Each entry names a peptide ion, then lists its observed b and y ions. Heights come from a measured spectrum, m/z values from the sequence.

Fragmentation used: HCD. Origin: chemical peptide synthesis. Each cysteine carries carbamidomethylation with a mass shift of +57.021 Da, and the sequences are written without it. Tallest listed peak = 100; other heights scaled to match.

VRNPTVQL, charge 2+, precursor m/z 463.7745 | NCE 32
m=132.102 h=28 y1
m=256.177 h=9 b2
m=260.160 h=16 y2
m=284.664 h=15 b5^2+
m=334.198 h=3 b6^2+
m=359.229 h=1 y3
m=370.220 h=25 b3
m=398.227 h=2 b7^2+
m=467.272 h=1 b4
m=568.320 h=72 b5
m=667.389 h=100 b6
m=795.447 h=36 b7
m=827.473 h=1 y7

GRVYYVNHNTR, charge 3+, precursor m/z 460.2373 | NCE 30
m=175.119 h=11 y1
m=214.130 h=6 b2
m=264.138 h=51 y4^2+
m=276.167 h=19 y2
m=313.198 h=7 b3
m=320.166 h=5 b5^2+
m=321.159 h=22 y5^2+
m=370.694 h=7 y6^2+
m=390.210 h=70 y3
m=452.225 h=7 y7^2+
m=476.262 h=52 b4
m=495.251 h=8 b8^2+
m=527.268 h=63 y4
m=533.757 h=6 y8^2+
m=583.291 h=3 y9^2+
m=639.325 h=100 b5
m=641.311 h=87 y5
m=738.393 h=29 b6
m=740.380 h=17 y6
m=852.436 h=42 b7

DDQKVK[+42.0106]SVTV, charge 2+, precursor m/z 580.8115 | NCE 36
m=118.086 h=20 y1
m=219.134 h=100 y2
m=231.061 h=20 b2
m=359.120 h=19 b3
m=378.698 h=5 b6^2+
m=422.214 h=4 b7^2+
m=487.215 h=8 b4
m=522.272 h=7 b9^2+
m=586.283 h=26 b5
m=756.389 h=29 b6
m=802.503 h=2 y7
m=843.421 h=20 b7
m=942.489 h=6 b8

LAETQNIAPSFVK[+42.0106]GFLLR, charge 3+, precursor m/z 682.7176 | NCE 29
m=175.119 h=23 y1
m=185.128 h=8 b2
m=288.203 h=8 y2
m=388.245 h=7 y6^2+
m=401.287 h=6 y3
m=437.779 h=4 y7^2+
m=548.355 h=7 y4
m=603.356 h=52 y10^2+
m=605.377 h=100 y5
m=638.874 h=16 y11^2+
m=657.320 h=34 b6
m=770.404 h=31 b7
m=775.482 h=70 y6
m=841.441 h=23 b8
m=874.551 h=31 y7
m=1021.619 h=15 y8
m=1108.651 h=9 y9
m=1205.704 h=64 y10

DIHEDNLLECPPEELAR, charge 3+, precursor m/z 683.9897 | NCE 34
m=175.119 h=36 y1
m=229.118 h=8 b2
m=246.156 h=5 y2
m=357.693 h=26 y6^2+
m=359.240 h=6 y3
m=362.648 h=2 b6^2+
m=366.177 h=13 b3
m=406.219 h=94 y7^2+
m=419.190 h=4 b7^2+
m=475.733 h=2 b8^2+
m=486.234 h=9 y8^2+
m=488.283 h=11 y4
m=495.220 h=10 b4
m=540.254 h=2 b9^2+
m=610.247 h=10 b5
m=617.325 h=9 y5
m=714.378 h=57 y6
m=724.290 h=39 b6
m=811.431 h=100 y7
m=837.374 h=62 b7
m=950.458 h=15 b8
m=971.461 h=19 y8
m=1079.500 h=12 b9
m=1100.504 h=13 y9
m=1239.531 h=3 b10